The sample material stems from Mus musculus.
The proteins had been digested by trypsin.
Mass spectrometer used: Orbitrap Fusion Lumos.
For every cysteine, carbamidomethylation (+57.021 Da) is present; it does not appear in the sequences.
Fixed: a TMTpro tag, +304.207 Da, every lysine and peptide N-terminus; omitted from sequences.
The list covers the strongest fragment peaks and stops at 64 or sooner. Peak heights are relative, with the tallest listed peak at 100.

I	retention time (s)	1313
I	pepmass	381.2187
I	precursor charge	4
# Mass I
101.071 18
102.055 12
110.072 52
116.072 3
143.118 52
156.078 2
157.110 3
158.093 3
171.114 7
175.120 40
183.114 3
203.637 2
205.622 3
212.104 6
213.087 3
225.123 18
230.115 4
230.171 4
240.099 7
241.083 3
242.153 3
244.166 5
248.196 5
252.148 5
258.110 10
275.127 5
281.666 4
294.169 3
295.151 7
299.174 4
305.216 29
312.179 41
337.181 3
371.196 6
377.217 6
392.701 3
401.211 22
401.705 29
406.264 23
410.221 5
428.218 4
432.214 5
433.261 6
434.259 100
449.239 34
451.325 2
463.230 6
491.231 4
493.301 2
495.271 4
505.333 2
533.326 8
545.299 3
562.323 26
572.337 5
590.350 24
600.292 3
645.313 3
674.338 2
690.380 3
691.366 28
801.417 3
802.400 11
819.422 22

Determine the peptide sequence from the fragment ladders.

Converting the precursor at m/z 381.2187 (4+) to neutral mass gives 1520.846 Da.

Reading the y ions from the C-terminus, with water plus a proton (19.018) as the start:
y1 175.120: +156.102 = R
y2 312.179: +137.059 = H
y3 449.239: +137.060 = H
y4 562.323: +113.084 = L/I
y5 691.366: +129.043 = E
y6 819.422: +128.056 = Q
What remains between the final y ion and the whole peptide (MH+)? 702.43 = a gap (residues unknown)

b ions, from the N-terminus, starting at a proton (1.007):
b1 434.259: +433.252 = E with the terminal +304.21
b2 533.326: +99.067 = V
b3 590.350: +57.024 = G

b 590.350 plus y 819.422 differs from the neutral mass plus two protons by 113.09 = L/I

Peptide match EVGIQEIHHR; calc. mass 1520.838 Da. The mass differences alone cannot distinguish L from I.

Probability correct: 99%
Explained peaks: imm. Q = 101.071, imm. E = 102.055, imm. H = 110.072, GI-CO internal = 143.118, y1-H2O = 157.110, y1-NH3 = 158.093, GI internal = 171.114, y1 = 175.120, y3++ = 225.123, QE-CO internal = 230.115, QE-H2O internal = 240.099, IQ internal = 242.153, QE internal = 258.110, HH internal = 275.127, y4++ = 281.666, y2-H2O = 294.169, y2-NH3 = 295.151, GIQ internal = 299.174, intact tag = 305.216, y2 = 312.179, y5-H2O++ = 337.181, IQE internal = 371.196, y6-H2O++ = 401.211, y6-NH3++ = 401.705, a1 = 406.264, y6++ = 410.221, GIQE internal = 428.218, y3-NH3 = 432.214, b1 = 434.259, y3 = 449.239, y8++ = 495.271, a2 = 505.333, b2 = 533.326, y4-NH3 = 545.299, y4 = 562.323, b3-H2O = 572.337, b3 = 590.350, y5-NH3 = 674.338, y5 = 691.366, y6-H2O = 801.417, y6-NH3 = 802.400, y6 = 819.422